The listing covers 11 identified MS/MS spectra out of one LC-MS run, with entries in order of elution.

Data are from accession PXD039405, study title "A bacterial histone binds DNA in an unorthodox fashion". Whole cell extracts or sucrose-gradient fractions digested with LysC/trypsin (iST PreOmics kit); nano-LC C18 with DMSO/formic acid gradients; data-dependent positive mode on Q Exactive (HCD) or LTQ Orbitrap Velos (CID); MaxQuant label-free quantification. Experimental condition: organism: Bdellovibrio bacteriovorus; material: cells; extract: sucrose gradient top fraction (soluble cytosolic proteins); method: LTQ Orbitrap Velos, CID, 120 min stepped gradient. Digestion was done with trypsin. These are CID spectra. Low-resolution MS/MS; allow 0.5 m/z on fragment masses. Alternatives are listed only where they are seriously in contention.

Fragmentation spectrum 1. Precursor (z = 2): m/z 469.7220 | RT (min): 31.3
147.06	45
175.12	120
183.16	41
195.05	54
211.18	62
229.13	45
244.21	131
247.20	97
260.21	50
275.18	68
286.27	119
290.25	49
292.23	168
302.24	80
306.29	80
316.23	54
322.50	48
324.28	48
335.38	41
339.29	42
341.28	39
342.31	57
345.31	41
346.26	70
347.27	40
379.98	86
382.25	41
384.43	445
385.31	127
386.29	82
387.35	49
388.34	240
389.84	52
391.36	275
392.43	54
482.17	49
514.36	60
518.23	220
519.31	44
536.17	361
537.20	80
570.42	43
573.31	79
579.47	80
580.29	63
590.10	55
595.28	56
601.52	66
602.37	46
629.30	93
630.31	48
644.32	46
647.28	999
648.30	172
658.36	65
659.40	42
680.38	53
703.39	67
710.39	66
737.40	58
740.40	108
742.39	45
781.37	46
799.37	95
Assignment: YKEDPMR (confidence 0.99)
Modified residues: none
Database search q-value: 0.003
Protein's organism: Bdellovibrio bacteriovorus
Order taken from the database: none
Interpreted peaks: {"y1": 175.12, "b2-NH3": 275.18, "b2": 292.23, "y2": 306.29, "y6++": 388.34, "y4": 518.23, "b4": 536.17, "b4 isotope": 537.20, "y5-H2O": 629.30, "y5": 647.28, "y5 isotope": 648.30}

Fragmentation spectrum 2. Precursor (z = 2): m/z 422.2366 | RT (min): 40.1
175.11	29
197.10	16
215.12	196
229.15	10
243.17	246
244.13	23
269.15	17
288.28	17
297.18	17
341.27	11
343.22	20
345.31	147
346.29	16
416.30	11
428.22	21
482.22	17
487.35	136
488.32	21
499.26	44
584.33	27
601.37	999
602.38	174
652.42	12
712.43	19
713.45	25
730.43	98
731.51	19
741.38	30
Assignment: IENAAGLR (confidence 0.99)
Modified residues: none
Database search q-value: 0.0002
Protein's organism: Bdellovibrio bacteriovorus
Order taken from the database: none
Interpreted peaks: {"y1": 175.11, "a2": 215.12, "b2": 243.17, "y2": 288.28, "y3": 345.31, "b4": 428.22, "y5": 487.35, "y5 isotope": 488.32, "b5": 499.26, "y6-NH3": 584.33, "y6": 601.37, "y6 isotope": 602.38, "y7-NH3": 713.45, "y7": 730.43, "y7 isotope": 731.51}

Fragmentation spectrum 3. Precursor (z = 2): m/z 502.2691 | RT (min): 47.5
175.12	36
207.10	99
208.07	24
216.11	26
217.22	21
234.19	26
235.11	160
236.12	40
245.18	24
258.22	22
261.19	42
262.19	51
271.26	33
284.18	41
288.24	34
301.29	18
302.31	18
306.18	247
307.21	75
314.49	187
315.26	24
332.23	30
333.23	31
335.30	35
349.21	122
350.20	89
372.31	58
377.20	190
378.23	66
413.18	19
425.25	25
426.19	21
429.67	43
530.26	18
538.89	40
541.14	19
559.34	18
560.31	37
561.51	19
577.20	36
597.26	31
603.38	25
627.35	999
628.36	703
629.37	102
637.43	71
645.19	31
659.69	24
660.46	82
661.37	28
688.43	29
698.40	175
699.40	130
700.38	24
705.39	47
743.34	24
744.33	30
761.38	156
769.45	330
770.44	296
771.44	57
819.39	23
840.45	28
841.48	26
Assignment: YAAAPQNLR (confidence 0.99)
Modified residues: none
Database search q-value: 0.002
Protein's organism: Bdellovibrio bacteriovorus
Order taken from the database: P5-L8
Interpreted peaks: {"y1": 175.12, "a2": 207.10, "b2": 235.11, "y2-NH3": 271.26, "b3": 306.18, "y5++": 314.49, "a4": 349.21, "b4": 377.20, "b4 isotope": 378.23, "y5": 627.35, "y6": 698.40, "y7": 769.45, "y8": 840.45}

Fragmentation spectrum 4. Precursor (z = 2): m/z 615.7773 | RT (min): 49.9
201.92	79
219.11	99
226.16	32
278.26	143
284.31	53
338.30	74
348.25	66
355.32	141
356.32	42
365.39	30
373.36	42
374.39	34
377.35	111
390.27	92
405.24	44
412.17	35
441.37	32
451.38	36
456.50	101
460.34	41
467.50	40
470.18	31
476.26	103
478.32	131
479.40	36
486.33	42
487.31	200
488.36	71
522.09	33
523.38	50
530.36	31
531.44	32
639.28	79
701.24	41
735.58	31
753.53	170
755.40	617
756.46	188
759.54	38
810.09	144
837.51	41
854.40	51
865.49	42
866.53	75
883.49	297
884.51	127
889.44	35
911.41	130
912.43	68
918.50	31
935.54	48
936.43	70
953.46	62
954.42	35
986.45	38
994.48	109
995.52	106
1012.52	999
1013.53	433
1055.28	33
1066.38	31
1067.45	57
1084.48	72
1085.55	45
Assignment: AM(ox)EQYNTVMK (confidence 0.99)
Modified residues: oxidation on M2
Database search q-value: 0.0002
Protein's organism: Bdellovibrio bacteriovorus
Order taken from the database: A1-M2
Interpreted peaks: {"b2": 219.11, "y2": 278.26, "b3": 348.25, "y3": 377.35, "y4-H2O": 460.34, "b4": 476.26, "y4": 478.32, "y4 isotope": 479.40, "b5": 639.28, "b6": 753.53, "y6": 755.40, "y6 isotope": 756.46, "b7": 854.40, "y7-H2O": 865.49, "y7-NH3": 866.53, "y7": 883.49, "y7 isotope": 884.51, "b8-NH3": 936.43, "b8": 953.46, "b8 isotope": 954.42, "y8-H2O": 994.48, "y8": 1012.52, "y8 isotope": 1013.53, "b9-H2O": 1066.38, "b9-NH3": 1067.45, "b9": 1084.48, "b9 isotope": 1085.55}

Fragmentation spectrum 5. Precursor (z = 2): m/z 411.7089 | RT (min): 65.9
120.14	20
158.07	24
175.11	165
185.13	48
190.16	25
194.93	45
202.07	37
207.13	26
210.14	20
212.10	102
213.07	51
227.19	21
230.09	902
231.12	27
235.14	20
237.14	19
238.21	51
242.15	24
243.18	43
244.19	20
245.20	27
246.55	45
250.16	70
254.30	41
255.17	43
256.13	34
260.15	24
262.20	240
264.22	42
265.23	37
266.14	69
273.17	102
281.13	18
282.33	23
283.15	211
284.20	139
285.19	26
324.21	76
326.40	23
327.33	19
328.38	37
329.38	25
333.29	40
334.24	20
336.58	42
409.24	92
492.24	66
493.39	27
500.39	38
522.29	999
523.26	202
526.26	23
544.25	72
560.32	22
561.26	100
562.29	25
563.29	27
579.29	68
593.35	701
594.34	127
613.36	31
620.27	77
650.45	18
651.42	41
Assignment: DNALFSR (confidence 0.99)
Modified residues: none
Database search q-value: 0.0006
Protein's organism: Bdellovibrio bacteriovorus
Order taken from the database: D1-N2
Interpreted peaks: {"imm(F)": 120.14, "y1-NH3": 158.07, "y1": 175.11, "a2": 202.07, "b2-H2O": 212.10, "b2": 230.09, "y2": 262.20, "a3": 273.17, "b3-H2O": 283.15, "y3": 409.24, "y4": 522.29, "y4 isotope": 523.26, "b5-NH3": 544.25, "b5": 561.26, "b5 isotope": 562.29, "y5": 593.35, "y5 isotope": 594.34}

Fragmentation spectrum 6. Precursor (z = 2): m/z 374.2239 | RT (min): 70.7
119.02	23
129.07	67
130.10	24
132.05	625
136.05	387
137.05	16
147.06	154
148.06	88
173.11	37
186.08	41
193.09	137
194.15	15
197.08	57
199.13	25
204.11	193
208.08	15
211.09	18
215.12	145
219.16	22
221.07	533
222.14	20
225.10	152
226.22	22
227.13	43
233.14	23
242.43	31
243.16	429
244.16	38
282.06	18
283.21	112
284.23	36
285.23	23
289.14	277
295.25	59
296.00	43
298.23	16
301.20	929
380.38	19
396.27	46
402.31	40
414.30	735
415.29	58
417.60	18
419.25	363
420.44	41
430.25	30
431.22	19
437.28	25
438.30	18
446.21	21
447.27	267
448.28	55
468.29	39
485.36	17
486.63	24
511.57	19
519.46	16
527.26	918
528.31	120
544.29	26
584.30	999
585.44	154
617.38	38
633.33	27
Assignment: YGLIPGK (confidence 0.99)
Modified residues: none
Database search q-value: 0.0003
Protein's organism: Bdellovibrio bacteriovorus
Order taken from the database: none
Interpreted peaks: {"y1-H2O": 129.07, "y1": 147.06, "y2-H2O": 186.08, "a2": 193.09, "y2": 204.11, "b2": 221.07, "y3-H2O": 283.21, "y3": 301.20, "y4-H2O": 396.27, "y4": 414.30, "y4 isotope": 415.29, "b4": 447.27, "b4 isotope": 448.28, "y5": 527.26, "y5 isotope": 528.31, "b5": 544.29, "y6": 584.30, "y6 isotope": 585.44}

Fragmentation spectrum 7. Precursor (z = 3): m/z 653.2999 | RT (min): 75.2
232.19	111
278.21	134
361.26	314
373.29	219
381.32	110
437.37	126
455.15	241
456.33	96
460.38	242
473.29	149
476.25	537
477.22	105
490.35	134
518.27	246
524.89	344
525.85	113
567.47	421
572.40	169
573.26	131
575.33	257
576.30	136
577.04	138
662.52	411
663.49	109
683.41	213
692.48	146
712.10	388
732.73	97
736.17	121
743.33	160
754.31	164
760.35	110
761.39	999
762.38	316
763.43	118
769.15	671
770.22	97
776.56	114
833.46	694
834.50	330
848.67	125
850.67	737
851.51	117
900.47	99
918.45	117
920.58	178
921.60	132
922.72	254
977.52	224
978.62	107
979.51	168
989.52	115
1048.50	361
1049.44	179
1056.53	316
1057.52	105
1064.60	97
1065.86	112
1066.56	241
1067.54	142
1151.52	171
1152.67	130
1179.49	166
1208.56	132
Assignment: EEYNVHPQSIEGVDEGR (confidence 0.99)
Modified residues: none
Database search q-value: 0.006
Protein's organism: Bdellovibrio bacteriovorus
Order taken from the database: H6-I10, E11-G12, G16-R17
Interpreted peaks: {"y2": 232.19, "y3": 361.26, "y7++": 381.32, "y4": 476.25, "y4 isotope": 477.22, "b8-H2O++": 490.35, "b4-H2O": 518.27, "y15+++": 567.47, "y5": 575.33, "y12++": 662.52, "b12-H2O++": 683.41, "b12++": 692.48, "y13++": 712.10, "y7-H2O": 743.33, "b6-H2O": 754.31, "y7": 761.39, "y7 isotope": 762.38, "y14++": 769.15, "y15++": 850.67, "b8-H2O": 979.51}

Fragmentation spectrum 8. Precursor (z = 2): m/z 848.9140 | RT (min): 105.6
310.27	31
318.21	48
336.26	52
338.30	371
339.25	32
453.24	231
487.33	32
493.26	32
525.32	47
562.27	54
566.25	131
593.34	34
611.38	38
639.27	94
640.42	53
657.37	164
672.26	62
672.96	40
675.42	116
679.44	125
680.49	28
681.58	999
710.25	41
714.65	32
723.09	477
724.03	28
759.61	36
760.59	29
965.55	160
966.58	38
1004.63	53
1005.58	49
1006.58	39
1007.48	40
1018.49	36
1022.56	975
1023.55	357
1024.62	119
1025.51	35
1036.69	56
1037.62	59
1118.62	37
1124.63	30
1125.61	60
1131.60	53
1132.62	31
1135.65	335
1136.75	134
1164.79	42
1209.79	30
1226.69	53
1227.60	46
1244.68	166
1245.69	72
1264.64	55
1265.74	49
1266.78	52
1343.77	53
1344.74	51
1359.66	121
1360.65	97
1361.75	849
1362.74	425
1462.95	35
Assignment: M(ox)STPEIGQGTLIDYR (confidence 0.99)
Modified residues: oxidation on M1
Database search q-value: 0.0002
Protein's organism: Bdellovibrio bacteriovorus
Order taken from the database: M1-T3, Q8-T10, Y14-R15
Interpreted peaks: {"b3-H2O": 318.21, "b3": 336.26, "y2": 338.30, "y3": 453.24, "b5": 562.27, "y4": 566.25, "b6-H2O": 657.37, "b6": 675.42, "y5": 679.44, "y5 isotope": 680.49, "y12++": 681.58, "y13-H2O++": 723.09, "y8": 965.55, "y8 isotope": 966.58, "y9-H2O": 1004.63, "b10": 1018.49, "y9": 1022.56, "y9 isotope": 1023.55, "y10-NH3": 1118.62, "b11": 1131.60, "b11 isotope": 1132.62, "y10": 1135.65, "y10 isotope": 1136.75, "b12-H2O": 1226.69, "b12": 1244.68, "b12 isotope": 1245.69, "y11": 1264.64, "y11 isotope": 1265.74, "y12-H2O": 1343.77, "b13": 1359.66, "b13 isotope": 1360.65, "y12": 1361.75, "y12 isotope": 1362.74}

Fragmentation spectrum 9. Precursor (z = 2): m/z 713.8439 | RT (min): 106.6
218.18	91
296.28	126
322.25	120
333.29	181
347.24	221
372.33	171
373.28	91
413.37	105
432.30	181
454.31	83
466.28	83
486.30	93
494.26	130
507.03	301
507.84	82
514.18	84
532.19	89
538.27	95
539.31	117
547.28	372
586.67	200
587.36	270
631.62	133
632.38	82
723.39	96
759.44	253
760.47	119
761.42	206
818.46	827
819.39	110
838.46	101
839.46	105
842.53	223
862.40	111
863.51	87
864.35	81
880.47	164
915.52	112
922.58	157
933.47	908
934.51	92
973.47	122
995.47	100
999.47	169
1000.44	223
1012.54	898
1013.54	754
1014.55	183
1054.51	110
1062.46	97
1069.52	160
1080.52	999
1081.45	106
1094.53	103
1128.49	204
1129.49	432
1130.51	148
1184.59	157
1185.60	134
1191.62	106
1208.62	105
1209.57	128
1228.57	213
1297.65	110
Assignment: FAQFDGTLDVDAK (confidence 0.99)
Modified residues: none
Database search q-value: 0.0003
Protein's organism: Bdellovibrio bacteriovorus
Order taken from the database: F1-A2, T7-L8, A12-K13
Interpreted peaks: {"y2": 218.18, "y3": 333.29, "b3": 347.24, "y4": 432.30, "a4": 466.28, "b4": 494.26, "y5": 547.28, "y7": 761.42, "y8": 818.46, "y8 isotope": 819.39, "b8-H2O": 862.40, "b8": 880.47, "y9-H2O": 915.52, "y9": 933.47, "y9 isotope": 934.51, "b9": 995.47, "y10": 1080.52, "y10 isotope": 1081.45, "b10": 1094.53, "y11-NH3 or b11-H2O": 1191.62, "y11": 1208.62, "b11": 1209.57}

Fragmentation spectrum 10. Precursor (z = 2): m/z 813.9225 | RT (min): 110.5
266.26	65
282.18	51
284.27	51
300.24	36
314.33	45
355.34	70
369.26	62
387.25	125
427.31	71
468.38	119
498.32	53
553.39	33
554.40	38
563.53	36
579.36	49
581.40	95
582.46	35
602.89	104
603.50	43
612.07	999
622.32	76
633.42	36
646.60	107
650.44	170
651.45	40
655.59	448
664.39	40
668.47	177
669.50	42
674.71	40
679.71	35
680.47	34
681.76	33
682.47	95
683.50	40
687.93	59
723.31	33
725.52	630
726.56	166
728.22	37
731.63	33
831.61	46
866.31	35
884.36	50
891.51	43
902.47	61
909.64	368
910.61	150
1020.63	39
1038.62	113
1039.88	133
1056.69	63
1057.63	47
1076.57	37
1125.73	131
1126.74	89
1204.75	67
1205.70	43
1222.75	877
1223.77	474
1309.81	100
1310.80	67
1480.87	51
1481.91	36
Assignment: DTTSPSEIAGSILAHK (confidence 0.99)
Modified residues: none
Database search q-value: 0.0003
Protein's organism: Bdellovibrio bacteriovorus
Order taken from the database: D1-T3, I8-A9
Interpreted peaks: {"y2-H2O": 266.26, "y2": 284.27, "b3-H2O": 300.24, "y3": 355.34, "b4-H2O": 387.25, "y4": 468.38, "y5": 581.40, "y5 isotope": 582.46, "y12-H2O++": 602.89, "y12++": 612.07, "y13-H2O++": 646.60, "y6-H2O": 650.44, "y13++": 655.59, "y6": 668.47, "y6 isotope": 669.50, "y7": 725.52, "y7 isotope": 726.56, "b9": 902.47, "y9": 909.64, "y9 isotope": 910.61, "y10-H2O": 1020.63, "y10": 1038.62, "y11": 1125.73, "y11 isotope": 1126.74, "y12-H2O": 1204.75, "y12": 1222.75, "y12 isotope": 1223.77, "y13": 1309.81, "y13 isotope": 1310.80, "b15": 1480.87, "b15 isotope": 1481.91}

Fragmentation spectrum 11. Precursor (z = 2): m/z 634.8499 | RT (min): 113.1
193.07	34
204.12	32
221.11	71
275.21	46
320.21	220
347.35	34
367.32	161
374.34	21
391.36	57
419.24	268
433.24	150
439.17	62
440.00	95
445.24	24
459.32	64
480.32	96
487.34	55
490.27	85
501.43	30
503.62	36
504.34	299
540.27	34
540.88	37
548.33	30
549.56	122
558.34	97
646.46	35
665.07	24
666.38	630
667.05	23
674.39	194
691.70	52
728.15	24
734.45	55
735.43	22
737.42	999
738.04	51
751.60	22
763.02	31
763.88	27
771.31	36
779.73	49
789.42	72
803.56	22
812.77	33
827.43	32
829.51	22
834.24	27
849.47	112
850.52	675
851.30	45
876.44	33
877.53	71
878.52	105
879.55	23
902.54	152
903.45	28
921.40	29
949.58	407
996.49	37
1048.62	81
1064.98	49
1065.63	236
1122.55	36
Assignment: GYVVLAADIYGK (confidence 0.99)
Modified residues: none
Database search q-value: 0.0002
Protein's organism: Bdellovibrio bacteriovorus
Order taken from the database: G1-Y2
Interpreted peaks: {"a2": 193.07, "y2": 204.12, "b2": 221.11, "b3": 320.21, "y3": 367.32, "a4": 391.36, "b4": 419.24, "y4": 480.32, "a5": 504.34, "a7": 646.46, "y6": 666.38, "b7": 674.39, "y7": 737.42, "b8": 789.42, "y8": 850.52, "b9": 902.54, "b9 isotope": 903.45, "y9": 949.58, "y10": 1048.62, "b10": 1065.63, "b11": 1122.55}